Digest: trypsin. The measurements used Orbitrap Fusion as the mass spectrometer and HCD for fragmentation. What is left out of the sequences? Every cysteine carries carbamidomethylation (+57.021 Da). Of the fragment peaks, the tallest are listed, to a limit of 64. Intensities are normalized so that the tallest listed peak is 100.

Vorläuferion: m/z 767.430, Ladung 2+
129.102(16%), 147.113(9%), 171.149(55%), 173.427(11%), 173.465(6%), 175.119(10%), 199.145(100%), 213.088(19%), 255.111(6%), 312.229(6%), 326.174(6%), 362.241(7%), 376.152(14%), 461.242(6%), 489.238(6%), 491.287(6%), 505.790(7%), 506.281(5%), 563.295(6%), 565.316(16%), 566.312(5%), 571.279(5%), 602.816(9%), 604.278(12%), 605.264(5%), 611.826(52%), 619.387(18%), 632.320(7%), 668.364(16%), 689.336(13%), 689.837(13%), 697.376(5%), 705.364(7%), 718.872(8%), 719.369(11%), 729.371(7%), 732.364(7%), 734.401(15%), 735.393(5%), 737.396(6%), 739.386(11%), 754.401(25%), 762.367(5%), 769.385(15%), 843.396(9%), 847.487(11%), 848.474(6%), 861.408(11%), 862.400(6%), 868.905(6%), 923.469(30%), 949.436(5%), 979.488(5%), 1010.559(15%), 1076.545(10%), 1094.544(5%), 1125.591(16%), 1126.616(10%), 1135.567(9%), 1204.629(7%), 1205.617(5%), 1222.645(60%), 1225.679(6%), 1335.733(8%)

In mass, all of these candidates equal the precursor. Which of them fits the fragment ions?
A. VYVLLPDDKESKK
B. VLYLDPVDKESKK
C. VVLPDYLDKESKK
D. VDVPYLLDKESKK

C, peptide VVLPDYLDKESKK. Matched b and y ions per candidate: 5 for A, 5 for B, 15 for C and 6 for D.

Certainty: 99%
Explained peaks: [(199.145, "b2"), (1222.645, "y10"), (171.149, "a2"), (611.826, "y10++"), (213.088, "PD internal"), (619.387, "y5"), (1125.591, "y9"), (668.364, "y11++"), (129.102, "y1-H2O"), (1010.559, "y8"), (734.401, "y6"), (376.152, "PDY internal"), (847.487, "y7"), (602.816, "y10-H2O++"), (147.113, "y1"), (1335.733, "y11"), (1204.629, "y10-H2O"), (362.241, "y3"), (732.364, "PDYLDK internal"), (489.238, "LPDY internal"), (312.229, "b3"), (491.287, "y4"), (563.295, "y9++"), (326.174, "LPD internal"), (1205.617, "y10-NH3")]